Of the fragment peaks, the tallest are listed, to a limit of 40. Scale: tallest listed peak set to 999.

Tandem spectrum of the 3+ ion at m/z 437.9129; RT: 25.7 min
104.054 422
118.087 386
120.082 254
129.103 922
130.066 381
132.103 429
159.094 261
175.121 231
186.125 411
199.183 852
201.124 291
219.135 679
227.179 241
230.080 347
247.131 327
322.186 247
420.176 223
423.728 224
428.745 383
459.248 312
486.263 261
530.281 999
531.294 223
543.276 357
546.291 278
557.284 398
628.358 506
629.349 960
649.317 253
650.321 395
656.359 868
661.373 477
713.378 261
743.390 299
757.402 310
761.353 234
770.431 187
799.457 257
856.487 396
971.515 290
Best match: ILNDGGLVAHFR (0.99)
Modified residues: none | Chemical formula: C59H94N18O16 | Explained intensity: 40% | Bonds covered: 9 of 11 | Protein match: 3-isopropylmalate dehydratase small subunit (leuD, A0A1M6IT39) | Observed mass: 1310.717 Da | Order taken from the database: G6-L7
Ions assigned:
120.082  imm F
175.121  y1
199.183  a2
227.179  b2
230.080  internal DGG
322.186  y2
428.745  y8++
459.248  y3
486.263  y9++
530.281  y4
543.276  y10++
629.349  y5
799.457  y7
856.487  y8
971.515  y9

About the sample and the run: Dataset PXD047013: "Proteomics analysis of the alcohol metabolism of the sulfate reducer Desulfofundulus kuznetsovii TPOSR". Sample origin: Desulfofundulus sp. TPOSR. Sample details: strain: TPOSR (DSM 110707); genome: GCF_011393055.1; material: cells; treatment: methanol (20 mM) as electron donor; time: mid-exponential phase. Digestion: trypsin. Fragmentation: HCD; instrument: Orbitrap Exploris 480.